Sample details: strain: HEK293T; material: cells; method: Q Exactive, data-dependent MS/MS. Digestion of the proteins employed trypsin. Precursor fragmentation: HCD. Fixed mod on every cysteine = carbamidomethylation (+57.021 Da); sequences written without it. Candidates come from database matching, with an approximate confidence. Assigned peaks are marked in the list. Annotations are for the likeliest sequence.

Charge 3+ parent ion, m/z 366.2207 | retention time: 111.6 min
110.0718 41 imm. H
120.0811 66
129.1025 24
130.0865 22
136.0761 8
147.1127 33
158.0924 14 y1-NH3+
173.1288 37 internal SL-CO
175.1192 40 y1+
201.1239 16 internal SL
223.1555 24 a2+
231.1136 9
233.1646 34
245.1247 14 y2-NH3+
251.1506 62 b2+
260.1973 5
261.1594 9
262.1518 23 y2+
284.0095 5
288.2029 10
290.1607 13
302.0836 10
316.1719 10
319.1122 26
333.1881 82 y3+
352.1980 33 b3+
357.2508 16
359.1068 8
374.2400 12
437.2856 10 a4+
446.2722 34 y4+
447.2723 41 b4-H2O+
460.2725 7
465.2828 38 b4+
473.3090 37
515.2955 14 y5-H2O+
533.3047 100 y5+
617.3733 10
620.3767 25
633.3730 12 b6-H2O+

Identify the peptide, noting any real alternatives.
HLTIVSLASR
Confidence: 99%

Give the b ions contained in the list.
b2, b3 and b4.

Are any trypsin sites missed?
No site was missed.